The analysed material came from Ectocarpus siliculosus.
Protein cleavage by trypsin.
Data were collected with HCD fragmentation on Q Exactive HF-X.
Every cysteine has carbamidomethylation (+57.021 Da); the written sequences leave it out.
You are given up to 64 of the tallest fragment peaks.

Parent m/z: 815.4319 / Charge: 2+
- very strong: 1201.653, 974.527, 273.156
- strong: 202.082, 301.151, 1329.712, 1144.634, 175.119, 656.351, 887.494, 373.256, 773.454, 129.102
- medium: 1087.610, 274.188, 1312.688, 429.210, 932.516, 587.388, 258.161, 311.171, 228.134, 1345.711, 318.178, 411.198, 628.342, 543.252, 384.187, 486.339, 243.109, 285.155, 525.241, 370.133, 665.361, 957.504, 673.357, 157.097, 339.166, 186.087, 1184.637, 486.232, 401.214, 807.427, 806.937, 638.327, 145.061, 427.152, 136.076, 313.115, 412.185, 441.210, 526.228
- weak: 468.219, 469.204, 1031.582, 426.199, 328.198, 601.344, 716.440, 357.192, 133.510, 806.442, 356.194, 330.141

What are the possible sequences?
{"SGGVQGGISNGETIVVR": "very high"}

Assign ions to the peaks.
int(GV-28) 129.10
b2 145.06
int(GV) 157.10
y1 175.12
int(QG) 186.09
b3 202.08
int(VQ) 228.13
int(QGG) 243.11
a4 273.16
y2 274.19
int(GVQ) 285.16
b4 301.15
int(QGGI) 356.19
y3 373.26
a5 401.21
b5-18 411.20
b5-17 412.19
b5 429.21
b6-18 468.22
b6-17 469.20
b6 486.23
y4 486.34
b7-18 525.24
b7-17 526.23
b7 543.25
y5 587.39
b8-18 638.33
y13-18^2 656.35
y13^2 665.36
y7 773.45
y8 887.49
y9-17 957.50
y9 974.53
y10 1087.61
y11 1144.63
y12-17 1184.64
y12 1201.65
y13-17 1312.69
y13 1329.71